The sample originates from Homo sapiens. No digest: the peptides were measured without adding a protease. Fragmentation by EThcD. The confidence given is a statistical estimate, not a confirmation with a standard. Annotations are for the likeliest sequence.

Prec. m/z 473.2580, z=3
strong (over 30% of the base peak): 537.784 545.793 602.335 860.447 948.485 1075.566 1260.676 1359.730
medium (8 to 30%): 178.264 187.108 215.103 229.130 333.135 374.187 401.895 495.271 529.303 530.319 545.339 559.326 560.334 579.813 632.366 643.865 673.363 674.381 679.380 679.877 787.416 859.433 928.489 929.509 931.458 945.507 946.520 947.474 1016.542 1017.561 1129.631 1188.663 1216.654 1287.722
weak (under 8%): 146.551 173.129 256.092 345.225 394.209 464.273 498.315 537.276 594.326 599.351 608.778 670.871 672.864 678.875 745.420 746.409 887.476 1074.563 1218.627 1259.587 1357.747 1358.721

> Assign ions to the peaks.
* 632.366 = y5
* 495.271 = y9 2+
* 545.793 = y10 2+ +T
* 602.335 = y11 2+ +I
* 401.895 = y11 3+
* 559.326 = z4
* 673.363 = z6 +GG
* 787.416 = z7 +N
* 394.209 = z7 2+
* 1074.563 = z10 +TVS
* 537.784 = z10 2+
* 594.326 = z11 2+ +I
* 643.865 = z12 2+ +V
* 215.103 = b2 +DV
* 746.409 = c7
* 860.447 = c9 +GG
* 1016.542 = c10 +R
* 1129.631 = c11 +I
* 1260.676 = c12 +M
* 537.276 = y10-NH3 2+
* 560.334 = z4+H
* 674.381 = z6+H
* 1075.566 = z10+H
* 1287.722 = z12+H
* 187.108 = a2

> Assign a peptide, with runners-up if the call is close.
DVITVSNGGRIMR
Confidence: high, 99%